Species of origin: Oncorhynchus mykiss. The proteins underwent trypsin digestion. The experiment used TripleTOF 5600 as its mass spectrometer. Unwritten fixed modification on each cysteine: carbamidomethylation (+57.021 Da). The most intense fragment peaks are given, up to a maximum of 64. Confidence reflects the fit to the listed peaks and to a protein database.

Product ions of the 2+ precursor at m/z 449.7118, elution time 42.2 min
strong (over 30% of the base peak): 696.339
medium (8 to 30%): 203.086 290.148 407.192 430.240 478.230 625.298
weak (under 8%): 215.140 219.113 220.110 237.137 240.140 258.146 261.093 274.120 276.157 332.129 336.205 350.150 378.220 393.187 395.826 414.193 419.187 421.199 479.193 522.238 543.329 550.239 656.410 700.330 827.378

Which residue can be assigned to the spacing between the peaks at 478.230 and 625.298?
Measured gap 147.068 versus residue mass 147.068: a match to phenylalanine (F).

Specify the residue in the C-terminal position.
Lysine, symbol K.

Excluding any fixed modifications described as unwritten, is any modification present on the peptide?
No, none to report.

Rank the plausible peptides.
AMAFAMEK
Chance of being right: 99%

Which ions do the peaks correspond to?
203.086  b_2
219.113  internal AF
258.146  y_2-H2O
274.120  b_3
276.157  y_2
290.148  internal AFA
332.129  internal AME
407.192  y_3
414.193  y_7(2+)
478.230  y_4
479.193  internal FAME
625.298  y_5
696.339  y_6
827.378  y_7